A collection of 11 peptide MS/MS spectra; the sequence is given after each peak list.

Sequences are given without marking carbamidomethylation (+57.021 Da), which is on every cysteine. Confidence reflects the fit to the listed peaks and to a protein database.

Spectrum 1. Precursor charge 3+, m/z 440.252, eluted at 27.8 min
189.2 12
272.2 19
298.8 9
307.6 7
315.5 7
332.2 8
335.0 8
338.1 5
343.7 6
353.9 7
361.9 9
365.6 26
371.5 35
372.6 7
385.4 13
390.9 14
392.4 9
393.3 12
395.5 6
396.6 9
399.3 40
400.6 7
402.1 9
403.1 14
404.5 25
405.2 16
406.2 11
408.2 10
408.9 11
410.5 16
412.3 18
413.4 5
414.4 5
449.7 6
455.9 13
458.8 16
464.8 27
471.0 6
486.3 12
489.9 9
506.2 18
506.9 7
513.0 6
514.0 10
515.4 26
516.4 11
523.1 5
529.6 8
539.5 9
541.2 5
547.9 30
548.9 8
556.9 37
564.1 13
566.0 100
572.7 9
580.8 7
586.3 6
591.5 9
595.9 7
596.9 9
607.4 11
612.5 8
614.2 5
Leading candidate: STTTVSKQTLPR - firm
Intensity explained: 32%
Ion assignments: y2 (272.2), y3 (385.4), y4 (486.3), y6(2+) (371.5), y8(2+) (464.8), y10(2+) (566.0), b2 (189.2), y10-H2O(2+) (556.9), y9(2+) or b10-H2O(2+) (515.4)

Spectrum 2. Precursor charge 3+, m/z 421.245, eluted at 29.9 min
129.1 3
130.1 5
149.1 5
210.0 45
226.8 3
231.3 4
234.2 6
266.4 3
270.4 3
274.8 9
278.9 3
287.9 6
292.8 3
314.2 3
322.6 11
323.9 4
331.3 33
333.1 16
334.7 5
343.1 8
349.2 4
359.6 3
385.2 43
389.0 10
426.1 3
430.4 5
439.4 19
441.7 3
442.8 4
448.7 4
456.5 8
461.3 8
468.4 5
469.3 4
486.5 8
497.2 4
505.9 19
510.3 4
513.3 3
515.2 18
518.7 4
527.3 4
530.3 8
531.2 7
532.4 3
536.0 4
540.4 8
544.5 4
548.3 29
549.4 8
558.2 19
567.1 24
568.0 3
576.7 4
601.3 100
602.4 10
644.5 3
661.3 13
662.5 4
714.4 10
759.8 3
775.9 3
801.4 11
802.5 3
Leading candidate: RIDTDLSKVSK - firm
Intensity explained: 62%
Ion assignments: y2 (234.2), y3 (333.1), y4 (461.3), y5 (548.3), y5(2+) (274.8), y6 (661.3), y6(2+) (331.3), y7(2+) (389.0), y8(2+) (439.4), b3 (385.2), b5 (601.3), b6 (714.4), b7 (801.4), b9(2+) (515.2), b10(2+) (558.2), y1-NH3 (130.1), y5-H2O (530.3), b8-H2O(2+) (456.5), b9-H2O(2+) (505.9), y5 M+1 (549.4), b5 M+1 (602.4), b7 M+1 (802.5)

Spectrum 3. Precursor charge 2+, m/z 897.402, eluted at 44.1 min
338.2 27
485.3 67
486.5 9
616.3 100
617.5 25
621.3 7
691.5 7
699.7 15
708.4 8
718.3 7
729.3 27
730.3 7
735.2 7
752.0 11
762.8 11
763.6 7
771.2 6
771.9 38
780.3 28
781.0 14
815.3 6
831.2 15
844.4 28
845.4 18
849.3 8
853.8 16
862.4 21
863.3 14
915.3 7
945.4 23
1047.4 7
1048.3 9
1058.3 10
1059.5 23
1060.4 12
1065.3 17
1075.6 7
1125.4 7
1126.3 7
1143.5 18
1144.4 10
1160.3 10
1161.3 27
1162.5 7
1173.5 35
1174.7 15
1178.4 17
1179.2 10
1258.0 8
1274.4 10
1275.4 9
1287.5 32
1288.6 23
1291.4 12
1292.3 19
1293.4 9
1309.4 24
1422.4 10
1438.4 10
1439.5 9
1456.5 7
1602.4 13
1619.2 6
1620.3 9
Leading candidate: SFGSQNNNTDIMFYR - firm
Intensity explained: 67%
Ion assignments: y2 (338.2), y3 (485.3), y4 (616.3), y5 (729.3), y6 (844.4), y7 (945.4), y8 (1059.5), y9 (1173.5), y10 (1287.5), y11(2+) (708.4), y12(2+) (752.0), y13(2+) (780.3), y14(2+) (853.8), b6 (621.3), b7 (735.2), b8 (849.3), b10 (1065.3), b11 (1178.4), b12 (1309.4), b13 (1456.5), b7-NH3 (718.3), b8-H2O (831.2), b10-H2O (1047.4), b10-NH3 (1048.3), b11-NH3 (1161.3), b12-H2O (1291.4), y3 M+1 (486.5), y4 M+1 (617.5), y5 M+1 (730.3), y6 M+1 (845.4), y8 M+1 (1060.4), b11-NH3 M+1 (1162.5), b11 M+1 (1179.2), y10 M+1 (1288.6)

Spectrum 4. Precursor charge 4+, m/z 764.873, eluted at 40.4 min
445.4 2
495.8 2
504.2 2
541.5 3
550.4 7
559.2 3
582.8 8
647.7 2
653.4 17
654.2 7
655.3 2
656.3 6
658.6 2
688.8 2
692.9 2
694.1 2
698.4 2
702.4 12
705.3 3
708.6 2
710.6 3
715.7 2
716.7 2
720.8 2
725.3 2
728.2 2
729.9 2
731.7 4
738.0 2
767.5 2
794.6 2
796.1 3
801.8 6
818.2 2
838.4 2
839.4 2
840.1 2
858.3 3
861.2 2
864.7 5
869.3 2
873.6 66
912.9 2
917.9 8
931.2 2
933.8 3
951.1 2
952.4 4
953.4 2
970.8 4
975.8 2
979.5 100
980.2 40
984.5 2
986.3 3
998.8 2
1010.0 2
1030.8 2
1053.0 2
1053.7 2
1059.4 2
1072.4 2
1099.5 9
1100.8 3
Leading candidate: IKVAELLANM[+15.9949]PDPTQDEVRGDEEEGER - good
Intensity explained: 53%
Ion assignments: y15(2+) (873.6), y17(2+) (979.5), y17(3+) (653.4), y18(2+) (1053.0), y18(3+) (702.4), b7 (767.5), b9 (952.4), b10 (1099.5), b9 M+1 (953.4)

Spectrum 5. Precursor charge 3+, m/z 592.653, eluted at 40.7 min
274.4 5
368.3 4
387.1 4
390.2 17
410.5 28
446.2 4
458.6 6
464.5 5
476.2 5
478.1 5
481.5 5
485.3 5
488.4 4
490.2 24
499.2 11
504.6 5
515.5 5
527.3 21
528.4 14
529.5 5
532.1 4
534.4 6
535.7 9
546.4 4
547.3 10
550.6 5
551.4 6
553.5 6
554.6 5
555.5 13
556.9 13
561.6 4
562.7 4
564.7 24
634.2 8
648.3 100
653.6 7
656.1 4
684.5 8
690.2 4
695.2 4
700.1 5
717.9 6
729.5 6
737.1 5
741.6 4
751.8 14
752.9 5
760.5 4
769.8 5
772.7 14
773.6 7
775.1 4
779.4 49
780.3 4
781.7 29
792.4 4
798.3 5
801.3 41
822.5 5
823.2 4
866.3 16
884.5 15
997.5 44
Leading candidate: LEIKTDPSIMGGM[+15.9949]IVR - firm
Intensity explained: 50%
Ion assignments: y3 (387.1), y6 (648.3), y7 (779.4), b8 (884.5), b9 (997.5), b9(2+) (499.2), b10(2+) (564.7), b14(2+) (751.8), b15(2+) (801.3), b8-H2O (866.3), y7(2+) or b7-H2O(2+) (390.2), y9(2+) or b9-H2O(2+) (490.2), y7 M+1 (780.3)

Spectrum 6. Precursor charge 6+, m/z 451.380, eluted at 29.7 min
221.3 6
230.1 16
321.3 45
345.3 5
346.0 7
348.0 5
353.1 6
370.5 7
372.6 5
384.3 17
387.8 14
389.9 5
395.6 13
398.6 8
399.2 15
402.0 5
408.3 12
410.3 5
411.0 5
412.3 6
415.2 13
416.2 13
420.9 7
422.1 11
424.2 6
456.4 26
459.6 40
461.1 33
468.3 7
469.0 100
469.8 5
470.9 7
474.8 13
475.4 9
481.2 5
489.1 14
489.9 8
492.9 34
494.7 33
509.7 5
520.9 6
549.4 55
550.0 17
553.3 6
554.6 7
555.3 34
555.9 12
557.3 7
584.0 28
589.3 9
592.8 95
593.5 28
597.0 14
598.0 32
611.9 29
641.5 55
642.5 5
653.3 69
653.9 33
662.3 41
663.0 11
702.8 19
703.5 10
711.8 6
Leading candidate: LLHGHM[+15.9949]DECLTVPSGEHGEEQRR - firm
Intensity explained: 33%
Ion assignments: y3(2+) (230.1), y6(2+) (387.8), y7(2+) (456.4), y10(2+) (592.8), y11(2+) (641.5), y12(3+) (461.1), y13(3+) (494.7), b8(2+) (475.4), b10(2+) (611.9), b11(2+) (662.3), b12(2+) (711.8), b12-H2O(2+) (702.8), b9(2+) or b15(3+) (555.3)

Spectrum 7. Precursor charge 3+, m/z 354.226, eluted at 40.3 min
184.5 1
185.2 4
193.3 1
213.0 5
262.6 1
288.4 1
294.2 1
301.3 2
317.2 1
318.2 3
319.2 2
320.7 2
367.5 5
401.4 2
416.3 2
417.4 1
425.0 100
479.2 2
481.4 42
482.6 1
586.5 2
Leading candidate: VIDFAVKIR - good
Intensity explained: 87%
Ion assignments: y5 (586.5), y6(2+) (367.5), y7(2+) (425.0), y8(2+) (481.4), b2 (213.0), a2 (185.2)

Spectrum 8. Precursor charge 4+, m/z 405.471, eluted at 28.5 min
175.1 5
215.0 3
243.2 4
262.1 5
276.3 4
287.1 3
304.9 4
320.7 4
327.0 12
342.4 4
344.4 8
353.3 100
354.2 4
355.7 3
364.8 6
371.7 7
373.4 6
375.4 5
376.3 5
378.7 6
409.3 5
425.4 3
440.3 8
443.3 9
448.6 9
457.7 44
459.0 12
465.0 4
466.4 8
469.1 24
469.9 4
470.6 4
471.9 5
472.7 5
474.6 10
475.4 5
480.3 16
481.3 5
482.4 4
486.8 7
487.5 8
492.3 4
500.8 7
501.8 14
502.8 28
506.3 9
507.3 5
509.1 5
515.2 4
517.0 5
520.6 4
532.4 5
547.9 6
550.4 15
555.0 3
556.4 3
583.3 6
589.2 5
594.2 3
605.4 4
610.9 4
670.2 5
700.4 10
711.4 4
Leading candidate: LTGKGVDQDPKGTFR - firm
Intensity explained: 47%
Ion assignments: y1 (175.1), y4 (480.3), y6(2+) (353.3), y8(2+) (474.6), y13(3+) (469.1), y14(3+) (502.8), b6 (556.4), b9(2+) (457.7), b10(2+) (506.3), b5-NH3 (440.3), b9-H2O(2+) (448.6), y4 M+1 (481.3)

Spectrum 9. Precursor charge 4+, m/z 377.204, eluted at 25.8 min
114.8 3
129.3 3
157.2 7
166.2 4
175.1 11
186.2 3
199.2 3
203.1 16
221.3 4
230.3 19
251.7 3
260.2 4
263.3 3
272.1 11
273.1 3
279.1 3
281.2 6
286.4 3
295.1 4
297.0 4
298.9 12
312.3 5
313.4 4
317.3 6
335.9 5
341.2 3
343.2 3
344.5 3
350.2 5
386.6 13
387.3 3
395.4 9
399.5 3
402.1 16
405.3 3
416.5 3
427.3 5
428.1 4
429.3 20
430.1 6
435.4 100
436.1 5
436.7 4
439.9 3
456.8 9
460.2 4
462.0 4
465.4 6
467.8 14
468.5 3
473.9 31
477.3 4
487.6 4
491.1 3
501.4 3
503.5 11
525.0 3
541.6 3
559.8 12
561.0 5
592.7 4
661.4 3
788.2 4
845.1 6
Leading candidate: SDGKISEQSDAKLK - firm
Intensity explained: 46%
Ion assignments: y4(2+) (230.3), y6 (661.4), y7(2+) (395.4), y9(2+) (503.5), y12(3+) (435.4), y13(3+) (473.9), b2 (203.1), b5 (501.4), a2 (175.1), y7-H2O(2+) or y7-NH3(2+) (386.6), y10(2+) or b11(2+) (559.8)

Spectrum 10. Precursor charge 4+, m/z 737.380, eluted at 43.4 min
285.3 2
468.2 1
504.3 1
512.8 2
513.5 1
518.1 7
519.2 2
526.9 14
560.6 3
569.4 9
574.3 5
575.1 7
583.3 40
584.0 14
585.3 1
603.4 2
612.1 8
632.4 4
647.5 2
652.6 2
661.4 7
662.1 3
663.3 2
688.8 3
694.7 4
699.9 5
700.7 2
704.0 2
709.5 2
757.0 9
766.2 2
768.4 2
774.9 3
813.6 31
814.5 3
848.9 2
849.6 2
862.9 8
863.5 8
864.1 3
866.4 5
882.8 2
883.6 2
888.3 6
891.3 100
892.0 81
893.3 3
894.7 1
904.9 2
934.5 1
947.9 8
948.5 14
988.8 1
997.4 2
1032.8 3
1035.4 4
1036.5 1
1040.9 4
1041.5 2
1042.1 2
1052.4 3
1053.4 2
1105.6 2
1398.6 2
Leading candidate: QRPGQGLEWIGVINPGSGGTNYNEKFK - good
Intensity explained: 53%
Ion assignments: y13 (1398.6), y13(2+) (699.9), y14(2+) (757.0), y15(2+) (813.6), y16(2+) (862.9), y17(2+) (891.3), y18(2+) (947.9), y18(3+) (632.4), y20(2+) (1105.6), y25(3+) (888.3), b8 (866.4), b9 (1052.4), b9(2+) (526.9), b10(2+) (583.3), b11(2+) (612.1), b12(2+) (661.4), b14(2+) (774.9)

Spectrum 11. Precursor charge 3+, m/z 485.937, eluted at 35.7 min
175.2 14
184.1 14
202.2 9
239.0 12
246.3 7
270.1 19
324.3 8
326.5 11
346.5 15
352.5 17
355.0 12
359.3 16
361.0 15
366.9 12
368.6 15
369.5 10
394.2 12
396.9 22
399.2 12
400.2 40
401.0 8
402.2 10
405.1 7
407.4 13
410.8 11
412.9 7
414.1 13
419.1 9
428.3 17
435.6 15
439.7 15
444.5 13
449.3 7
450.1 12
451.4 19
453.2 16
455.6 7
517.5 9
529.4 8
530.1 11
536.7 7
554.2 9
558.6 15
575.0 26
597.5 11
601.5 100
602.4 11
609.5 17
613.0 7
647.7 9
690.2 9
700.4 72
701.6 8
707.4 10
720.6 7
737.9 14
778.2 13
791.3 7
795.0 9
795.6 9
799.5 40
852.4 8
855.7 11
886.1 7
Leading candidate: THKSQSSVLEAIR - good
Intensity explained: 28%
Ion assignments: y1 (175.2), y3 (359.3), y5 (601.5), y6 (700.4), y7(2+) (394.2), y11(2+) (609.5), b8(2+) or b12(3+) (428.3), y5 M+1 (602.4), y6 M+1 (701.6)

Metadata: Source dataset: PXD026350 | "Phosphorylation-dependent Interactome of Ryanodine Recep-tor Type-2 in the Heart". Biological source: Mus musculus. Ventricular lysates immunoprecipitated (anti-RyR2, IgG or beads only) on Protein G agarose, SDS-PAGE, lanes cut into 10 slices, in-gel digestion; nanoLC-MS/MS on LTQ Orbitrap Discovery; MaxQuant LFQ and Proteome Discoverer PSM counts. Experimental condition: material: heart ventricle lysate. Proteolysis: trypsin. The peptide ions were fragmented by CID; the mass spectrometer was LTQ Orbitrap Discovery. MS2 resolution: low (0.5 m/z tolerance).